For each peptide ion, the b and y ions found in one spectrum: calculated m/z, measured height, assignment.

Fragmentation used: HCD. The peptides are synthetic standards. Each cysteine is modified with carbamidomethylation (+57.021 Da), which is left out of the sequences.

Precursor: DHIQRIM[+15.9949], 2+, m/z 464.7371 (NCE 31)
166.053 5 y1
253.093 100 b2
279.137 3 y2
325.672 7 b5++
366.177 14 b3
382.214 3 b6++
407.224 16 y6++
435.238 6 y3
563.297 43 y4
650.337 3 b5
676.381 54 y5

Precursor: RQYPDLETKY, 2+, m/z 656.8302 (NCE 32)
182.081 6 y1
285.167 6 b2
310.176 27 y2
330.659 2 b5++
387.201 1 b6++
411.224 14 y3
448.230 20 b3
451.722 1 b7++
502.246 2 b8++
540.266 2 y4
545.283 1 b4
566.293 2 b9++
653.350 5 y5
660.310 98 b5
773.394 38 b6
865.430 3 y7
902.437 100 b7
1003.484 44 b8
1131.579 4 b9

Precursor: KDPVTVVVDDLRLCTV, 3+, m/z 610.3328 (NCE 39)
118.086 33 y1
219.134 37 y2
244.129 49 b2
341.182 4 b3
379.165 7 y3
440.250 18 b4
541.298 35 b5
640.366 100 b6
648.350 21 y5
669.375 7 b12++
739.435 40 b7
761.434 81 y6
876.461 38 y7
991.488 66 y8
1090.556 39 y9
1189.625 8 y10

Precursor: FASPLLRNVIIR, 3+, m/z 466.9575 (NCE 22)
219.113 20 b2
306.145 5 b3
401.287 1 y3
442.295 2 y7++
498.837 3 y8++
547.364 35 y9++
590.880 100 y10++
626.398 29 y11++

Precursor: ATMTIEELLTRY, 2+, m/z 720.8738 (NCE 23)
173.092 13 b2
182.081 8 y1
304.133 3 b3
338.182 26 y2
405.180 28 b4
439.230 46 y3
518.264 20 b5
552.314 37 y4
569.311 3 y9++
630.337 38 b11++
634.831 14 y10++
647.307 9 b6
665.398 21 y5
685.355 1 y11++
776.349 11 b7
794.441 32 y6
889.434 18 b8
923.483 100 y7
1002.518 17 b9
1036.567 37 y8
1103.565 7 b10
1137.615 34 y9
1259.666 9 b11
1268.656 12 y10

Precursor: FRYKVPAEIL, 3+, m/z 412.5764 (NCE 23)
132.102 49 y1
245.186 6 y2
304.177 1 b2
347.705 2 b5++
396.232 2 b6++
431.750 11 b7++
496.272 100 b8++
552.814 67 b9++
595.335 1 b4
694.404 14 b5
991.536 6 b8

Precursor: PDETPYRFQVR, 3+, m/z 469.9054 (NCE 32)
175.119 8 y1
213.087 8 b2
342.130 2 b3
402.246 1 y3
443.177 1 b4
483.269 17 y7++
533.793 22 y8++
549.314 4 y4
598.315 44 y9++
655.828 100 y10++

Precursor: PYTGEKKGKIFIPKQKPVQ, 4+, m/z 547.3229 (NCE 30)
147.076 61 y1
246.145 3 y2
261.123 39 b2
343.198 24 y3
362.171 12 b3
364.227 3 y6++
402.716 9 b7++
412.753 82 y7++
417.236 9 b11+++
454.931 30 b12+++
469.295 3 y8++
471.293 9 y4
487.282 6 b13+++
504.320 12 y13+++
529.980 6 b14+++
542.829 42 y9++
548.235 9 b5
599.351 24 y5
609.040 12 y16+++
615.365 6 b16+++
625.351 18 b11++
642.723 100 y17+++
676.330 6 b6
680.738 21 b18+++
681.893 36 b12++
691.930 18 y12++
697.077 76 y18+++
727.446 12 y6
755.977 9 y13++
824.499 67 y7

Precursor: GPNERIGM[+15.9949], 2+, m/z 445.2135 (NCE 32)
155.081 25 b2
166.053 24 y1
223.075 28 y2
269.124 5 b3
277.638 1 b5++
336.159 6 y3
398.167 2 b4
416.703 38 y7++
492.260 20 y4
554.268 27 b5
621.302 37 y5
667.352 12 b6
724.374 12 b7
735.345 100 y6

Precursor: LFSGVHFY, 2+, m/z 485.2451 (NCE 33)
182.081 8 y1
261.160 21 b2
329.150 11 y2
428.703 2 y7++
466.208 73 y3
565.277 5 y4
622.298 13 y5
709.330 100 y6
856.399 37 y7